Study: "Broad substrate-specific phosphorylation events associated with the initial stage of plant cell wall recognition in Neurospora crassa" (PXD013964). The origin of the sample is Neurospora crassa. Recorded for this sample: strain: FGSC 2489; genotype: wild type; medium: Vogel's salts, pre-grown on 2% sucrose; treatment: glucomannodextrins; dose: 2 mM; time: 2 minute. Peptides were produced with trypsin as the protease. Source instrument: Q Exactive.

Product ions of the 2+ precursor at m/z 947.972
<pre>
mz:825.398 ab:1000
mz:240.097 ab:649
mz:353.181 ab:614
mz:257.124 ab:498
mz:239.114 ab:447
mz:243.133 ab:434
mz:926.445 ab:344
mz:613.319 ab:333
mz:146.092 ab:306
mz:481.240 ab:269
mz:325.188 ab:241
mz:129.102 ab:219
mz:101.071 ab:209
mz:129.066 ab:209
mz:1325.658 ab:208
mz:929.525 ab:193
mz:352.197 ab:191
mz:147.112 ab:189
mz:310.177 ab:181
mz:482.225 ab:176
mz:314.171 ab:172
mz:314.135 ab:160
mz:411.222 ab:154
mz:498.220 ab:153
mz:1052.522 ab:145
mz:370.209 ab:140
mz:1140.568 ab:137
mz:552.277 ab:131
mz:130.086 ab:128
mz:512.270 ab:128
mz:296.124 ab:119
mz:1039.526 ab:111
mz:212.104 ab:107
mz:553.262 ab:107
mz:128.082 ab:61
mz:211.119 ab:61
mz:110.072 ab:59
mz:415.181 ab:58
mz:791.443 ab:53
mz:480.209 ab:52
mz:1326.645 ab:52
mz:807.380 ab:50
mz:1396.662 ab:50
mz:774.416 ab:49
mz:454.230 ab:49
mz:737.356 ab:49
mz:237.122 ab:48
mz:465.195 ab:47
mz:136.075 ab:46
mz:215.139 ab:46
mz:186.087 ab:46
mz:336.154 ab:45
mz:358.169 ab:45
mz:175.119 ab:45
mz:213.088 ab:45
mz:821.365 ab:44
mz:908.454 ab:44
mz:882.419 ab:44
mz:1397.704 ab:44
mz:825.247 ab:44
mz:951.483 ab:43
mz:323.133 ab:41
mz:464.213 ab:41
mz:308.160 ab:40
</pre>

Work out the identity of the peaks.
y1 +K 147.11, y2 +Y 310.18, y3 +T 411.22, y4 +T 512.27, y5 +T 613.32, y7 +PD 825.40, y8 +T 926.45, y9 +L 1039.53, y10 +T 1140.57, y12 +GQ 1325.66, b2 +QQ 257.12, b3 +L 370.21, y1-H2O 129.10, y1-NH3 130.09, y7-H2O 807.38, b2-H2O 239.11, b2-NH3 240.10, b3-H2O 352.20, b3-NH3 353.18, b4-H2O 481.24, b4-NH3 482.23, b5-H2O 552.28, b5-NH3 553.26, b7-H2O 737.36, b9-H2O 951.48, b10-H2O 1052.52, a1 101.07, internal AG 129.07, internal GQ 186.09, internal PD 213.09, internal TL 215.14, internal LE 243.13, internal TPD-H2O 296.12, internal TPD 314.14, internal LEA 314.17, internal AGQT 358.17, internal TPDT 415.18, imm. Y 136.08

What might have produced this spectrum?
QQLEAGQTLTPDTTTYK
Conf.: very high, 99%
Close rivals: nothing close